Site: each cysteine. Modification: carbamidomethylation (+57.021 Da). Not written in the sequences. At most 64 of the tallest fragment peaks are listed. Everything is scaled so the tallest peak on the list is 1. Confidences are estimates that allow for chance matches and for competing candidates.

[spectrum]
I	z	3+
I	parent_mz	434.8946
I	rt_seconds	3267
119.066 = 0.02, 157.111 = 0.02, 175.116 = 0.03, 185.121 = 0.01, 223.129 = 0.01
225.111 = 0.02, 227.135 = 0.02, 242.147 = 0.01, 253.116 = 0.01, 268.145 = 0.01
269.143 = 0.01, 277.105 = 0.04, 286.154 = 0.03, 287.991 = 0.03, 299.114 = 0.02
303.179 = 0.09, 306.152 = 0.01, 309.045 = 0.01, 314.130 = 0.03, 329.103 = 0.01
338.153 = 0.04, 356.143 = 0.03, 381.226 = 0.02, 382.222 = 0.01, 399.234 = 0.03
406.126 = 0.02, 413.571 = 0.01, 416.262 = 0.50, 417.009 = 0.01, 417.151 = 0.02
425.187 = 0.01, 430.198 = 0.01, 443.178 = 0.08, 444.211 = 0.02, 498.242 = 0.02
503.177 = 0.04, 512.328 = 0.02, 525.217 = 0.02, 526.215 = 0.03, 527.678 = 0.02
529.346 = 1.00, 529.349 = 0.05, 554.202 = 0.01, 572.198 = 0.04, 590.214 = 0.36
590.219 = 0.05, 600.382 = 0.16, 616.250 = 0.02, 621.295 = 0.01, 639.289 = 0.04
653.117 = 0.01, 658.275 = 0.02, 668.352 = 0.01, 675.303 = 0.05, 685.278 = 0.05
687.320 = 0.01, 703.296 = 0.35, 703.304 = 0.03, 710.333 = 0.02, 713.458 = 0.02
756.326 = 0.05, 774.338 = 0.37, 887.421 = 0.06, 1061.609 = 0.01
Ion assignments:
175.116 y1 +R
303.179 y2 +Q
416.262 y3 +L
529.346 y4 +I
600.382 y5 +A
713.458 y6 +L
314.130 b3 +SPE
443.178 b4 +E
590.214 b5 +M(+15.99)
703.296 b6 +L
774.338 b7 +A
887.421 b8 +I
286.154 y2-NH3
399.234 y3-NH3
512.328 y4-NH3
526.215 b5-CH4SO
572.198 b5-H2O
685.278 b6-H2O
710.333 b7-CH4SO
756.326 b7-H2O
675.303 a6
356.143 internal-PEE
406.126 internal-EEM(+15.99)
503.177 internal-PEEM(+15.99)
Sequence: SPEEM(+15.99)LAILQR
Assignment confidence: 99%
PTMs: oxidation on M5
Theoretical neutral mass: 1301.6649 Da
Bonds covered: 8 of 10
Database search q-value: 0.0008
Residues the ladder does not order: S1-E3

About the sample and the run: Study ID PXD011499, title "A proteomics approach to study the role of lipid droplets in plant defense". Organism(s): Arabidopsis thaliana. The study asks whether lipid droplets take part in plant immunity. Lipid droplets were isolated from Arabidopsis leaves infected with Pseudomonas syringae pv. tomato DC3000 avrRpm1 (24 h and 72 h) and from senescent leaves, and their proteomes were analysed. Only one run is deposited. The sample: material: leaf lipid droplets. Protein digestion was performed with trypsin. Data were collected on TripleTOF 5600.